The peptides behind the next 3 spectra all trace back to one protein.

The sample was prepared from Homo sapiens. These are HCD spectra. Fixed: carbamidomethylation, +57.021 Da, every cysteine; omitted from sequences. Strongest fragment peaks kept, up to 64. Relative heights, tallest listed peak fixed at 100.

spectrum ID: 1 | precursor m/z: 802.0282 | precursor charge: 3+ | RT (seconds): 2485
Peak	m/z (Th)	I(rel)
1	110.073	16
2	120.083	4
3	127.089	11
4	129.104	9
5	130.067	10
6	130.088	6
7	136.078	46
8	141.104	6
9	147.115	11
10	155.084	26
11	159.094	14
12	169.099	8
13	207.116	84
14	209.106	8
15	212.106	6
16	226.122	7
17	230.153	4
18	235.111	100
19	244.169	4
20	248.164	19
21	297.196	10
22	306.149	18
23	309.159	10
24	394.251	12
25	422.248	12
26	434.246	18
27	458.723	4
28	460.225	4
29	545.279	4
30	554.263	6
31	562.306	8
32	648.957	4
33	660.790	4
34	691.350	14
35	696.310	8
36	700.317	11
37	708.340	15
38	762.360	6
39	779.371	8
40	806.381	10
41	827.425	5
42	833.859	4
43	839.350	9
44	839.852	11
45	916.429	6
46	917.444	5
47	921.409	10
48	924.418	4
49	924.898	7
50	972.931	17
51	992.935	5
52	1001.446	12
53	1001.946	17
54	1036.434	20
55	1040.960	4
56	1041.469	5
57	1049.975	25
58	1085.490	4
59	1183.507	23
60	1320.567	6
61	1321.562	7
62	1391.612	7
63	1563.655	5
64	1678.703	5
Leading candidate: AYAPGPGINGDAHFDDDEQWTK [very strong, 99%]
Annotated peaks: {"H immonium": 110.073, "F immonium": 120.083, "int PG-CO": 127.089, "y1-H2O": 129.104, "y1-NH3": 130.088, "Y immonium": 136.078, "int AP-CO": 141.104, "y1": 147.115, "int PG": 155.084, "W immonium": 159.094, "int AP": 169.099, "a2": 207.116, "int AH": 209.106, "int GPG": 212.106, "int APG": 226.122, "y2-H2O": 230.153, "b2": 235.111, "y2": 248.164, "b3": 306.149, "int PGPG": 309.159, "int PGPGI": 422.248, "y3": 434.246, "b5": 460.225, "y4-NH3": 545.279, "int PGINGD": 554.263, "y4": 562.306, "y10^2": 660.790, "y5": 691.350, "y11^2": 696.310, "y19^3": 700.317, "y6": 806.381, "y14^2": 839.350, "y14^2 isotope": 839.852, "y7": 921.409, "y17^2": 972.931, "y18-NH3^2": 992.935, "y18^2": 1001.446, "y18^2 isotope": 1001.946, "y8": 1036.434, "y19-H2O^2": 1040.960, "y19-NH3^2": 1041.469, "y19^2": 1049.975, "y20^2": 1085.490, "y9": 1183.507, "y10": 1320.567, "y10 isotope": 1321.562, "y11": 1391.612, "y13": 1563.655}

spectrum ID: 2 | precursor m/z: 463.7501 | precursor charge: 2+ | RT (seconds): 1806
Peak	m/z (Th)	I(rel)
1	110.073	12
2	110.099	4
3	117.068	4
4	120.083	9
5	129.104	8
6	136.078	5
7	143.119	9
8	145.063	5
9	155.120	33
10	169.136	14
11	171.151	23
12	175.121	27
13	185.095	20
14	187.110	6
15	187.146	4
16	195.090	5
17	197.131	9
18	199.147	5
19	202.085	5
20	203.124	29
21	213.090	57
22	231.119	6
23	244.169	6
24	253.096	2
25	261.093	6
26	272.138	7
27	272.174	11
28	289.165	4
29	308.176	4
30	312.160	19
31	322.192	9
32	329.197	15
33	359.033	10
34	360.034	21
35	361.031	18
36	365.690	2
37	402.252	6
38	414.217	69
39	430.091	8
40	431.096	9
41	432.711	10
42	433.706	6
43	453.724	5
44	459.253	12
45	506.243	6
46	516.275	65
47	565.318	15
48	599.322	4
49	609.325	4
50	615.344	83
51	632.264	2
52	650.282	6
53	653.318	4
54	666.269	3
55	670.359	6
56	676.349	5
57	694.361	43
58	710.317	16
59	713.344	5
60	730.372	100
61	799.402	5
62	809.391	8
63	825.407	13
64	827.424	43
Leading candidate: VPDVGHFR [very strong, 99%]
Annotated peaks: {"H immonium": 110.073, "F immonium": 120.083, "a2": 169.136, "y1": 175.121, "int PD-CO": 185.095, "int GH": 195.090, "b2": 197.131, "int PD": 213.090, "y5^2": 308.176, "b3": 312.160, "y2": 322.192, "y6^2": 365.690, "y7^2": 414.217, "y3": 459.253, "int PDVGH": 506.243, "y4": 516.275, "y5": 615.344, "y6-NH3": 713.344, "y6": 730.372, "y7": 827.424}

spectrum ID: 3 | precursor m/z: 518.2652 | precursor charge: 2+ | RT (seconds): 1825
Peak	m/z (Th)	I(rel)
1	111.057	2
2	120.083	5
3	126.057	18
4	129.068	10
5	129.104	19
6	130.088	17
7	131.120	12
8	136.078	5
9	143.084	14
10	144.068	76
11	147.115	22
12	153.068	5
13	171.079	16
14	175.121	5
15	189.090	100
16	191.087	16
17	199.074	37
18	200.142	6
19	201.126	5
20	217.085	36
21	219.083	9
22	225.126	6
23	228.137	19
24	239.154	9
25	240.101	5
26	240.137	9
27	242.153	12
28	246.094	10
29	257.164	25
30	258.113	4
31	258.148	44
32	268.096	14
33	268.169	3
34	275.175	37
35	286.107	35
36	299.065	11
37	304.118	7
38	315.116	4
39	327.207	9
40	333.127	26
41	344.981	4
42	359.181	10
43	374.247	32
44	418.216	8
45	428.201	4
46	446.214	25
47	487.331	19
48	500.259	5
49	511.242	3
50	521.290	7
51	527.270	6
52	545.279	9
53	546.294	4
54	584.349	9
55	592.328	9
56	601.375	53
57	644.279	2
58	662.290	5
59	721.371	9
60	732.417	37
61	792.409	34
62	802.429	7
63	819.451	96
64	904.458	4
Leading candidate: DTSMNLVQK [very strong, 99%]
Annotated peaks: {"y1-H2O": 129.104, "y1-NH3": 130.088, "y1": 147.115, "a2": 189.090, "int SM-CO": 191.087, "b2-H2O": 199.074, "int NL-CO": 200.142, "b2": 217.085, "int SM": 219.083, "int NL": 228.137, "int MN": 246.094, "y2-H2O": 257.164, "y2-NH3": 258.148, "y2": 275.175, "b3-H2O": 286.107, "b3": 304.118, "int SMN-H2O": 315.116, "int NLV": 327.207, "int SMN": 333.127, "int MNL": 359.181, "y3": 374.247, "int SMNL": 446.214, "y4": 487.331, "y5-NH3": 584.349, "y5": 601.375, "b6-H2O": 644.279, "b6": 662.290, "y6": 732.417, "y7-NH3": 802.429, "y7": 819.451}

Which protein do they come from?
Stromelysin-1 (MMP3, P08254).

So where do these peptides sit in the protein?
DTSMNLVQK (28-36), VPDVGHFR (94-101), AYAPGPGINGDAHFDDDEQWTK (184-205).

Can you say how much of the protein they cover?
39 of 477 amino acid residues (8%).